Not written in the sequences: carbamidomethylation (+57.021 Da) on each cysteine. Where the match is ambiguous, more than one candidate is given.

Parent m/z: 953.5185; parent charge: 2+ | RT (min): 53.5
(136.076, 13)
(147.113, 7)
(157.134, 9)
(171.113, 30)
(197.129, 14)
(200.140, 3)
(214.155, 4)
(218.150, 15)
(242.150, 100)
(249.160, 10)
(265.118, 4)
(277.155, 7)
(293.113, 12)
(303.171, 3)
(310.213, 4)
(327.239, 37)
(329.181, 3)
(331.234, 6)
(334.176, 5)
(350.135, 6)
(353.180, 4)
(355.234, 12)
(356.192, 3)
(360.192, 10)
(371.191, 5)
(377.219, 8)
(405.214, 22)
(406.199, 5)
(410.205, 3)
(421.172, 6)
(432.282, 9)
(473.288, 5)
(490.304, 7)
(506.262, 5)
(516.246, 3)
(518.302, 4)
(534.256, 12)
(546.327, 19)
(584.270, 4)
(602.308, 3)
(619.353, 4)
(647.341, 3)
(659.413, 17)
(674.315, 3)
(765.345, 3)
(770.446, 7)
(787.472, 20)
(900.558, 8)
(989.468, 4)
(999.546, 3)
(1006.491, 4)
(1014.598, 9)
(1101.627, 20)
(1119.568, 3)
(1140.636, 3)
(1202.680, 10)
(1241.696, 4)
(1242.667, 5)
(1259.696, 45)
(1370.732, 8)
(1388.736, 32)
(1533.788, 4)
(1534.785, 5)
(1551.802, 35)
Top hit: IGAIYEGTSNIQLNTIAK
Certainty: near certain, 99%
Lower-ranked matches: none found
Modifications: none | Calculated monoisotopic mass: 1905.0207 Da | Mass error: +0.9 ppm | Intensity explained: 83% | Backbone bonds with an ion: 16 of 17 | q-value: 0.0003 | Observed mass: 1905.022 Da | Order not fixed by the main ion series: I1-G2
Peaks accounted for:
(136.076, 13) imm(Y)
(147.113, 7) y1
(157.134, 9) ?
(171.113, 30) b2
(197.129, 14) ?
(200.140, 3) y2-H2O
(214.155, 4) a3
(218.150, 15) y2
(242.150, 100) b3
(249.160, 10) IY-CO internal
(265.118, 4) YE-CO internal
(277.155, 7) IY internal
(293.113, 12) YE internal
(303.171, 3) ?
(310.213, 4) ?
(327.239, 37) a4
(329.181, 3) LNT internal
(331.234, 6) y3
(334.176, 5) ?
(350.135, 6) YEG internal
(353.180, 4) ?
(355.234, 12) b4
(356.192, 3) NIQ internal
(360.192, 10) ?
(371.191, 5) ?
(377.219, 8) ?
(405.214, 22) GAIY internal
(406.199, 5) IYE internal
(410.205, 3) ?
(421.172, 6) ?
(432.282, 9) y4
(473.288, 5) ?
(490.304, 7) a5
(506.262, 5) ?
(516.246, 3) ?
(518.302, 4) b5
(534.256, 12) ?
(546.327, 19) y5
(584.270, 4) ?
(602.308, 3) ?
(619.353, 4) ?
(647.341, 3) b6
(659.413, 17) y6
(674.315, 3) ?
(765.345, 3) ?
(770.446, 7) y7-NH3
(787.472, 20) y7
(900.558, 8) y8
(989.468, 4) ?
(999.546, 3) ?
(1006.491, 4) b10
(1014.598, 9) y9
(1101.627, 20) y10
(1119.568, 3) b11
(1140.636, 3) ?
(1202.680, 10) y11
(1241.696, 4) y12-H2O
(1242.667, 5) y12-NH3
(1259.696, 45) y12
(1370.732, 8) y13-H2O
(1388.736, 32) y13
(1533.788, 4) y14-H2O
(1534.785, 5) y14-NH3
(1551.802, 35) y14

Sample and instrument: Biological source: Verticillium dahliae JR2. Conditions of this sample: strain: JR2; material: mycelium; medium: simulated xylem medium (liquid); time: 2 days. The enzyme used for digestion was trypsin. Data were collected with HCD fragmentation on Q Exactive HF.